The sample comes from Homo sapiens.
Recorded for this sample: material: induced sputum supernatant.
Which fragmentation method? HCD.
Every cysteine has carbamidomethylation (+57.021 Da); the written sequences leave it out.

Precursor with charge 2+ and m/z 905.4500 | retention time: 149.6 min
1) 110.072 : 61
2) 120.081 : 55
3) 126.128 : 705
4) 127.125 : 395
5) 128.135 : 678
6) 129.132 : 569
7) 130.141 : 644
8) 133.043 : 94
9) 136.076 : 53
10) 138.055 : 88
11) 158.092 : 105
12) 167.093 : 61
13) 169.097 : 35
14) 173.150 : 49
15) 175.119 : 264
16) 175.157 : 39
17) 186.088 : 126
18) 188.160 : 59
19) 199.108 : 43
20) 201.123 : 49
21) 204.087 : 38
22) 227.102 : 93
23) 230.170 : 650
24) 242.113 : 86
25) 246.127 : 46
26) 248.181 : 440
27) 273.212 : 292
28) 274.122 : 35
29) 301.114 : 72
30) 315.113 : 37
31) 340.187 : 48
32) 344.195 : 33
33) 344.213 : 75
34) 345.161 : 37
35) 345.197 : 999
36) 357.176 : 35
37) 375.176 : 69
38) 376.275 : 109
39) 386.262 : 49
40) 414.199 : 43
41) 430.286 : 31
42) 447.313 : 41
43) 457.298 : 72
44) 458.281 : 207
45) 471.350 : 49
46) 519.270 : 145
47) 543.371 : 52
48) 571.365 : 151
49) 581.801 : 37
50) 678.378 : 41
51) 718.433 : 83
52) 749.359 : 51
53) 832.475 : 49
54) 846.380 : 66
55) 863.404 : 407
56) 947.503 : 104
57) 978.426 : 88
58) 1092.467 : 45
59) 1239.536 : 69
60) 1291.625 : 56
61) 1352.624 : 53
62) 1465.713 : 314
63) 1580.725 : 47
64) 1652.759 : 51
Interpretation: TKN[+0.9840]LLFNDNTECLAR
Probability: 0.70
Runners-up: TKNLLFNDNTECLAR at M+1, probability 0.20
Protein match: Lactotransferrin (LTF, P02788)
Measured neutral mass: 1808.885 Da
What each peak is for the leading candidate:
863.40  y7
1465.71  y12
175.12  y1
519.27  y4
158.09  y1-NH3
133.04  C(cam) immonium
978.43  y8
1239.54  y10
846.38  y7-NH3
1291.63  b11
120.08  F immonium
1352.62  y11
749.36  y6
1580.73  y13
1092.47  y9
581.80  b10²⁺